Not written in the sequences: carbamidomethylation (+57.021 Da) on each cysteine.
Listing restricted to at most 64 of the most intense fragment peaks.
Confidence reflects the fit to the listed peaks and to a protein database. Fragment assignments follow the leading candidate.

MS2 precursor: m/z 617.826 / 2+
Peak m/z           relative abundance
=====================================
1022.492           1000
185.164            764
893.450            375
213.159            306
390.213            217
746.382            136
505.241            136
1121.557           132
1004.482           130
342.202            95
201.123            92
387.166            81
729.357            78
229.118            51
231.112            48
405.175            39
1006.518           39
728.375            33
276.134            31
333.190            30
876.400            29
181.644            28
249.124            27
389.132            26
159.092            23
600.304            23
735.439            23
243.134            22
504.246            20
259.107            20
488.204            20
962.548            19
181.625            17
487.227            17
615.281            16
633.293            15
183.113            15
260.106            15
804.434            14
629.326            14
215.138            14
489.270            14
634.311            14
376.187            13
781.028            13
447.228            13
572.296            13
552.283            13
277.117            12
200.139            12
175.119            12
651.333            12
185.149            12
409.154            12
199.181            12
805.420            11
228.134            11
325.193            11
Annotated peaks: 159.09: immonium W, 185.16: a2, 201.12: int VE-CO, 213.16: b2, 229.12: int VE, 249.12: int EF-CO, 259.11: int EF-H2O, 276.13: int FQ, 277.12: int EF, 333.19: y2, 342.20: b3, 376.19: int VEF, 387.17: int EFQ-H2O, 390.21: y3, 405.18: int EFQ, 447.23: y7^2, 487.23: y4-H2O, 489.27: b4, 504.25: int VEFQ, 505.24: y4, 552.28: y9-H2O^2, 600.30: b5-NH3, 728.38: y6-H2O, 729.36: y6-NH3, 746.38: y6, 893.45: y7, 1004.48: y8-H2O, 1022.49: y8, 1121.56: y9
Best match: LVEFQLDGWK
Confidence: confident
Chemical formula: C59H87N13O16 | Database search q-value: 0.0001 | Protein: Putative uncharacterized protein YLR173W (YLR173W, Q06247) | Residues: 97-106 | Residues whose order the peaks leave open: Q5-L6, W9-K10

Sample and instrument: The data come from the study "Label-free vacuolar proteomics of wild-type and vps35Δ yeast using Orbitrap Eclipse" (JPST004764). Sample: Saccharomyces cerevisiae. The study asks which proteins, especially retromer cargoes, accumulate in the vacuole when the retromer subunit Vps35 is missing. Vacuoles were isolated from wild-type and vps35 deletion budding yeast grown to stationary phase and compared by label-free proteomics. Sample conditions: strain: BY4741; material: isolated vacuoles; genotype: vps35 deletion; time: stationary phase. The digestion used trypsin. The fragmentation method was HCD, and the measurements were made on Orbitrap Eclipse.